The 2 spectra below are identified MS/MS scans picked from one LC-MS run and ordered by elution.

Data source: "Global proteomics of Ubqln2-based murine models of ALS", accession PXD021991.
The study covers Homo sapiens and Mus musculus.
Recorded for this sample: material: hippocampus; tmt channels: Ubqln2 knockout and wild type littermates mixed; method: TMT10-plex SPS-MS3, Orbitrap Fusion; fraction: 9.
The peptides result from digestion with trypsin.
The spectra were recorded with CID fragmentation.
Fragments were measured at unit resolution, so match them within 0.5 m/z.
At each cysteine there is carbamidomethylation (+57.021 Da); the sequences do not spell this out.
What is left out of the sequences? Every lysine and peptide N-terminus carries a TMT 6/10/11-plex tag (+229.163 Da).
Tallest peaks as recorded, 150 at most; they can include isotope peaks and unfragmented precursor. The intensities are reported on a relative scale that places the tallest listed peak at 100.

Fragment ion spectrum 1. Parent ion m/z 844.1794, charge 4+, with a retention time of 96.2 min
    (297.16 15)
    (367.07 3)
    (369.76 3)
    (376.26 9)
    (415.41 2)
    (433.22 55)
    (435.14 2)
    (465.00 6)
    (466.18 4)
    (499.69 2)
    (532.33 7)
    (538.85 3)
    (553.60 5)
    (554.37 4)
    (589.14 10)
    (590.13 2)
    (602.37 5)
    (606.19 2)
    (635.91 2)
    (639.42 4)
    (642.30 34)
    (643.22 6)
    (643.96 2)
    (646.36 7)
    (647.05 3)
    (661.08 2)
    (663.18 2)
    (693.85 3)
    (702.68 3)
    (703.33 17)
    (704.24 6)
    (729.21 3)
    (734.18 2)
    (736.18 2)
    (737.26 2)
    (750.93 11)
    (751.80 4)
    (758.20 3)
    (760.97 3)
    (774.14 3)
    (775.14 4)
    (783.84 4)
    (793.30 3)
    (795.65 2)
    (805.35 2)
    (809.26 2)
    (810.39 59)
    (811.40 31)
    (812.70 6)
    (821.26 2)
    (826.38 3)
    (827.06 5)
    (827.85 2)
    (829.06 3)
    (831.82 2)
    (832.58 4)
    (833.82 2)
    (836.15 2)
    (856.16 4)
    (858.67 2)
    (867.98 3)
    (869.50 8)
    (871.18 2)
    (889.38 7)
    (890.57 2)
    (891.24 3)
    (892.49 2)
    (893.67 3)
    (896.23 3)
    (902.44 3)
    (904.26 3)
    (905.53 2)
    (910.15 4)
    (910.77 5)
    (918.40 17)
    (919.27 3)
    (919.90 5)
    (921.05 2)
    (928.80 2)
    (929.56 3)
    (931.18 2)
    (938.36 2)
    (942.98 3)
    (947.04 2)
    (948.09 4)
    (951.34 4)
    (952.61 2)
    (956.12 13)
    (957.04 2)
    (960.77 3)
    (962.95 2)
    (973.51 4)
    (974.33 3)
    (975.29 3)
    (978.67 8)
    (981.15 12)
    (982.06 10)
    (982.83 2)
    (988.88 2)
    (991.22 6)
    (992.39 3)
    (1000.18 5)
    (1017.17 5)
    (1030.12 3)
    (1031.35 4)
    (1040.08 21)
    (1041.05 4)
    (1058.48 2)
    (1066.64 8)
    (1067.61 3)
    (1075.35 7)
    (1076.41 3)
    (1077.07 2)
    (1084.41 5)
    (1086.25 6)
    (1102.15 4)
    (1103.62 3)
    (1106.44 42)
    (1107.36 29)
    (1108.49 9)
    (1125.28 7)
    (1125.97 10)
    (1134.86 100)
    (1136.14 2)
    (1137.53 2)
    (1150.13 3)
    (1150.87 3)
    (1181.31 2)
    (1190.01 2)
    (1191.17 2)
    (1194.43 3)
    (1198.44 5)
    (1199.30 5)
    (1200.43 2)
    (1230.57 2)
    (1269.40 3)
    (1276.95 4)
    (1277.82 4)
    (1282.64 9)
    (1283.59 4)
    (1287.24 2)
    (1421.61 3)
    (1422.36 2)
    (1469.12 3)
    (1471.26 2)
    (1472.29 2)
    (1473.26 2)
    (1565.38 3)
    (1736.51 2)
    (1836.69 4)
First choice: GNLQPAPAQPPGDPAAQASVSN[+0.9840]GEDAGGGVGK, highly likely
Elemental formula: C137[13C]8H231N39[15N]2O51
Fragment ions: 376.26 y1; 433.22 y2; 532.33 y3; 589.14 y4; 590.13 y4 isotope; 642.30 b4; 643.22 b4 isotope; 646.36 y5; 703.33 y6; 704.24 y6 isotope; 810.39 b6; 811.40 b6 isotope; 889.38 y8; 890.57 y8 isotope; 956.12 b18^2; 978.67 b8; 1040.08 b20-H2O^2; 1106.44 b9; 1107.36 b9 isotope; 1125.97 y23-NH3^2 or y23-H2O^2; 1134.86 y23^2; 1282.64 b11-H2O or y26^2

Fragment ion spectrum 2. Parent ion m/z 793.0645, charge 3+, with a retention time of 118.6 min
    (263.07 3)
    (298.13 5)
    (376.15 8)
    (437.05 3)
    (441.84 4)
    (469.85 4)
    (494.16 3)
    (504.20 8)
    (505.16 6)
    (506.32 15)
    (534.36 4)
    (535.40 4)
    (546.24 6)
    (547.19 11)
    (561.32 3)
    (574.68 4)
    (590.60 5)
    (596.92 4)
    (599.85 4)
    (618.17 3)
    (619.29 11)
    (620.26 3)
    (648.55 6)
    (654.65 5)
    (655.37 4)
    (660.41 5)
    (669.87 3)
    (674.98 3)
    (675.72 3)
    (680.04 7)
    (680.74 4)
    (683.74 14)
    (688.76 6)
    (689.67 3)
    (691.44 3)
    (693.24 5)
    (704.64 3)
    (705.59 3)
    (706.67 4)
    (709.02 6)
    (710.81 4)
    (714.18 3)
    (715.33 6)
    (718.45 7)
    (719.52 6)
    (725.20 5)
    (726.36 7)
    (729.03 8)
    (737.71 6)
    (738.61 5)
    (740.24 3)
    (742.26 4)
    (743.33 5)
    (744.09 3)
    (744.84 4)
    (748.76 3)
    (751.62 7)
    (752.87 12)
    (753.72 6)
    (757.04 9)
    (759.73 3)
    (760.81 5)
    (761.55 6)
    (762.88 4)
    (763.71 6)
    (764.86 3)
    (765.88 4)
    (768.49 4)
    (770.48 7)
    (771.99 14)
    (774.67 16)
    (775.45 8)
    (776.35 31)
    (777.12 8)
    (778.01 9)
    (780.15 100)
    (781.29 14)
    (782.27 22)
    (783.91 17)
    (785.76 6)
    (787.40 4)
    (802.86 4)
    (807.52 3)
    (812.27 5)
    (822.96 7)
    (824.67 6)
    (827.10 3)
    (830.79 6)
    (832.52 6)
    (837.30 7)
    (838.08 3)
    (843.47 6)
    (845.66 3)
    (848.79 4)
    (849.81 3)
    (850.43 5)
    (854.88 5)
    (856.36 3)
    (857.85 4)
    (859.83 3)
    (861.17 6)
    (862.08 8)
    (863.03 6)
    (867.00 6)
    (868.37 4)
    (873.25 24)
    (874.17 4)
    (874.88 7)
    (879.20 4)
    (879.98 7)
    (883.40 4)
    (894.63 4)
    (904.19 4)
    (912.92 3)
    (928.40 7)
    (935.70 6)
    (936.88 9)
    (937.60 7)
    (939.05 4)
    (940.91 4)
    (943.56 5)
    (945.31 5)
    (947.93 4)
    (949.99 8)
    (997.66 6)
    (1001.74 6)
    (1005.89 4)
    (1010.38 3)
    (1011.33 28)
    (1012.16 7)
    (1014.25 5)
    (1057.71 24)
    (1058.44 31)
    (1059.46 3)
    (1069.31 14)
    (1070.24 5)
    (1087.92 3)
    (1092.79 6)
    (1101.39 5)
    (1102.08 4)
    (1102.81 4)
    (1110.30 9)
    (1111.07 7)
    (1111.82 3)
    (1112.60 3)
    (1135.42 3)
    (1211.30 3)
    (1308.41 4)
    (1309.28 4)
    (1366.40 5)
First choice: GQPGDQQAPAEPVPFHTQPF, highly likely
Elemental formula: C105[13C]4H158N27[15N]O32; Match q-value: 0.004; Cleavage: one end was not made by the enzyme
Fragment ions: 263.07 y2; 506.32 b8^2; 683.74 y12^2; 752.87 b13^2; 776.35 y6; 812.27 b6; 873.25 y7; 874.17 y7 isotope; 1011.33 b8; 1012.16 b8 isotope; 1058.44 b18^2; 1069.31 y9; 1070.24 y9 isotope; 1308.41 b11; 1309.28 b11 isotope